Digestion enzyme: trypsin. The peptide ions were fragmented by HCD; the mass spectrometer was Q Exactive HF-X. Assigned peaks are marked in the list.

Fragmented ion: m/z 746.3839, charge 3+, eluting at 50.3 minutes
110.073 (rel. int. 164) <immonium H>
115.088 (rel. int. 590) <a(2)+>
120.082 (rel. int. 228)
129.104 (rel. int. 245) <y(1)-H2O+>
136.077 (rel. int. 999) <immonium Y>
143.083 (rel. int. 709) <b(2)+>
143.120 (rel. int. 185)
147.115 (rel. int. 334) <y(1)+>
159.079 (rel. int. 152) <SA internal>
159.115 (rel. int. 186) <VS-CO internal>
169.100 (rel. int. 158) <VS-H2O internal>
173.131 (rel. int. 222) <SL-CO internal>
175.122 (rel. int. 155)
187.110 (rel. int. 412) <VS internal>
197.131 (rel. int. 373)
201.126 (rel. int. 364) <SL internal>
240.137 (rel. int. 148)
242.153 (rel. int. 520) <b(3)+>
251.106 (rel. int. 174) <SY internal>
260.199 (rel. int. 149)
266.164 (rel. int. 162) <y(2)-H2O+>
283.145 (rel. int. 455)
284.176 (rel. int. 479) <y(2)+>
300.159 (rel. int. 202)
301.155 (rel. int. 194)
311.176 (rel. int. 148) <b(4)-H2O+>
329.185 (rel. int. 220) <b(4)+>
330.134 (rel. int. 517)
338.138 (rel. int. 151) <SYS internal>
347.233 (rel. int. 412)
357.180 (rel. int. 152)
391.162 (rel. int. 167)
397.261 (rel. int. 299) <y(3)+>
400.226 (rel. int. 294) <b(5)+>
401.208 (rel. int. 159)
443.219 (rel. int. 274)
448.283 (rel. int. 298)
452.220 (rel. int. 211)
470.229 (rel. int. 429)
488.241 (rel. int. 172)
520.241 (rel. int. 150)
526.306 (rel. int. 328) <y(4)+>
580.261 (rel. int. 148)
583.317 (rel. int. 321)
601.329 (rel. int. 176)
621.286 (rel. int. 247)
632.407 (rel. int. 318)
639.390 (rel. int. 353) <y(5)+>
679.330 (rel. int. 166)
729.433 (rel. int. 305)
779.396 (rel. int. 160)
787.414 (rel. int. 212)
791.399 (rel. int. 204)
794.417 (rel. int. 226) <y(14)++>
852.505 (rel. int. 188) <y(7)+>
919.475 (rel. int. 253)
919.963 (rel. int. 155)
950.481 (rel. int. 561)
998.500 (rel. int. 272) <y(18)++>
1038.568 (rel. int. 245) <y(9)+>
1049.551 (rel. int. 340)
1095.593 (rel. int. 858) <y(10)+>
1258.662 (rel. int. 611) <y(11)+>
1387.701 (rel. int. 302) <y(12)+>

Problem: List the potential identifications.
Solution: AAVSASYSLEYGGENVLEIHK
Assignment confidence: high
Other possibilities: none found
Apparently also in the isolation window: DVDIVYANIGAEGR (2+), giving y(1)+ 175.122, b(3)+ 330.134, b(4)+ 443.219, y(8)+ 787.414, y(9)+ 950.481, y(10)+ 1049.551